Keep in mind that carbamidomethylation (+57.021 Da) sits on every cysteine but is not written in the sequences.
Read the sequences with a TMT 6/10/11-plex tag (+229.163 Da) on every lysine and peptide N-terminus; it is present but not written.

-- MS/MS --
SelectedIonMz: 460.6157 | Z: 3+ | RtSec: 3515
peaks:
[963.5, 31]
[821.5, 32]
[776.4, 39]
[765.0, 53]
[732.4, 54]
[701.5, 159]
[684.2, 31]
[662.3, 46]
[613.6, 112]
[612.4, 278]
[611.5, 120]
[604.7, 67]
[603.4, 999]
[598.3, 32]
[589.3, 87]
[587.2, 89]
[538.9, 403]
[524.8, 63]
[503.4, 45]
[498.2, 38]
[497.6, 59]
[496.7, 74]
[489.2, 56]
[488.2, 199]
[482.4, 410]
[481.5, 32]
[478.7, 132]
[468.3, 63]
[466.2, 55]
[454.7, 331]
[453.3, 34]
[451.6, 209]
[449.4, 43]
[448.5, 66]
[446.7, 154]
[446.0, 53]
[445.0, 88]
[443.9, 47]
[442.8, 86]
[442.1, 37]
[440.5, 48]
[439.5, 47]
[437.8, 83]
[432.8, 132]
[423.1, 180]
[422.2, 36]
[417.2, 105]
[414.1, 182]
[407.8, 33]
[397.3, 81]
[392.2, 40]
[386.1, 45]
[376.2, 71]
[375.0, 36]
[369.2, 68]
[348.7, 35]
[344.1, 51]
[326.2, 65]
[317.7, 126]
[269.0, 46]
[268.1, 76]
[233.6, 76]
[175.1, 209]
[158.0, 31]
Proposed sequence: RPPVNVAIER
How sure: confident
Other possibilities: nothing close
PTMs: only the fixed ones
Chemical formula: C58[13C]4H107N18[15N]O16
Theoretical neutral mass: 1378.8248 Da
Error: +0.4 ppm
Share of listed intensity explained: 49%
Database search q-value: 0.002
Observed mass: 1378.825 Da
Residues the ladder does not order: P2-V4
Fragment annotation: y1-NH3 (158.0), y1 (175.1), b1 (386.1), b5(2+) (397.3), y3 (417.2), b6-H2O(2+) (437.8), b6(2+) (446.7), parent-H2O(3+) (454.7), b7(2+) (482.4), y4 (488.2), y4 M+1 (489.2), b8(2+) (538.9), y5 (587.2), b9(2+) (603.4), y6 (701.5), b7 (963.5)

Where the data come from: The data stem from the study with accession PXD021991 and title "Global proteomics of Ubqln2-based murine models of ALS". Organisms in this study: Homo sapiens and Mus musculus. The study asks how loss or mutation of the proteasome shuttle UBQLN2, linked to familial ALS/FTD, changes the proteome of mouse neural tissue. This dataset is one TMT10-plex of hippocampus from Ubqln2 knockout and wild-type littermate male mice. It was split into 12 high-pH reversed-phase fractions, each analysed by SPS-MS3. Conditions of this sample: material: hippocampus; tmt channels: Ubqln2 knockout and wild type littermates mixed; method: TMT10-plex SPS-MS3, Orbitrap Fusion; fraction: 3. The peptides result from digestion with trypsin. Fragmentation method: CID. MS2 resolution: low (0.5 m/z tolerance).